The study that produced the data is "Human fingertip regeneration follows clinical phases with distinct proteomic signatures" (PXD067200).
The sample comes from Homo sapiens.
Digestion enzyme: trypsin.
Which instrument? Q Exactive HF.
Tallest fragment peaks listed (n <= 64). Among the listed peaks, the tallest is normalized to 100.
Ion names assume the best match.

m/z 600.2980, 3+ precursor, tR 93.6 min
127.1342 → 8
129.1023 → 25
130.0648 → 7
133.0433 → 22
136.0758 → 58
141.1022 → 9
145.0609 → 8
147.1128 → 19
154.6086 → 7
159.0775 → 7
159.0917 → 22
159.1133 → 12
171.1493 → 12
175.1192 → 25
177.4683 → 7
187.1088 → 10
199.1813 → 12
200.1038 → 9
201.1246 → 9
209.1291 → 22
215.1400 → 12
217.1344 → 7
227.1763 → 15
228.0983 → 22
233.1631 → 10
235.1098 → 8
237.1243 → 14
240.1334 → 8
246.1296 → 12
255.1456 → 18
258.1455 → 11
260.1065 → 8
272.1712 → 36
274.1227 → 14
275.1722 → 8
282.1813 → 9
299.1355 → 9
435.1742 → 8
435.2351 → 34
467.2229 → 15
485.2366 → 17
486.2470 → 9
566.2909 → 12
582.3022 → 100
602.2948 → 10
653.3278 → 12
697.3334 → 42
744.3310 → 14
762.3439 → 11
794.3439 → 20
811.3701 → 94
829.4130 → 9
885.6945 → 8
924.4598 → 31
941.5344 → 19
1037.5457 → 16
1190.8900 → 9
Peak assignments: y4 = 582.30 | y6 = 811.37 | immonium Y = 136.08 | y5 = 697.33 | y2 = 272.17 | y3 = 435.24 | y7 = 924.46 | y1 = 175.12 | immonium C(cam) = 133.04 | b3-H2O = 228.10 | y6-NH3 = 794.34 | y2-NH3 = 255.15 | b6-H2O = 485.24 | y8 = 1037.55 | internal LL = 227.18 | b8-H2O = 744.33 | internal C[+57.0215]L = 274.12 | internal LL-CO = 199.18 | internal SV-CO = 159.11 | internal C[+57.0215]L-CO = 246.13 | b8 = 762.34 | internal ASV = 258.15 | internal SV = 187.11 | b4-H2O = 299.14 | internal VC[+57.0215] = 260.11 | b2 = 145.06 | internal ASV-H2O = 240.13 | internal GT = 159.08
Proposed peptide: SGTASVVC[+57.0215]LLNN[+0.9840]FYPR
Match confidence: near certain, 98%
Calculated monoisotopic mass: 1797.8720 Da | Precursor error: +0.1 ppm | Order not fixed by the main ion series: S1-G2, T3-C8